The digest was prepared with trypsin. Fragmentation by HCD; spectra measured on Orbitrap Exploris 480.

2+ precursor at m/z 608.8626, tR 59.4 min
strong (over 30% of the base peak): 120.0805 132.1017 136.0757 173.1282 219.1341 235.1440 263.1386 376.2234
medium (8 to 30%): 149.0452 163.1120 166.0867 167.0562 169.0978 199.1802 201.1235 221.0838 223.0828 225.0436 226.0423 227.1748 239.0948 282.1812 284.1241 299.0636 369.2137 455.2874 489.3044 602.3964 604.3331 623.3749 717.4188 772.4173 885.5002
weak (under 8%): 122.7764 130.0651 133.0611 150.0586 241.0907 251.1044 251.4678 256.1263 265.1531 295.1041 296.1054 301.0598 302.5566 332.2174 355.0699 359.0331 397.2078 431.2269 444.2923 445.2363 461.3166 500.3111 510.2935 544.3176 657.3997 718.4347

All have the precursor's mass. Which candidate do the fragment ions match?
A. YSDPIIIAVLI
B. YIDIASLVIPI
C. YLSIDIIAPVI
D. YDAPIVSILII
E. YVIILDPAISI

Select E (YVIILDPAISI).

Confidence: 99%
Assignments:
| m/z | ion |
|---|---|
| 132.1017 | y1+ |
| 136.0757 | immonium Y |
| 169.0978 | int(PA) |
| 199.1802 | int(II-CO) |
| 201.1235 | y2-H2O+ |
| 219.1341 | y2+ |
| 227.1748 | int(II) |
| 235.1440 | a2+ |
| 263.1386 | b2+ |
| 282.1812 | int(PAI) |
| 284.1241 | int(DPA) |
| 332.2174 | y3+ |
| 369.2137 | int(PAIS) |
| 376.2234 | b3+ |
| 397.2078 | int(LDPA) |
| 455.2874 | int(IILD) |
| 489.3044 | b4+ |
| 500.3111 | y5+ |
| 602.3964 | b5+ |
| 717.4188 | b6+ |
| 885.5002 | b8+ |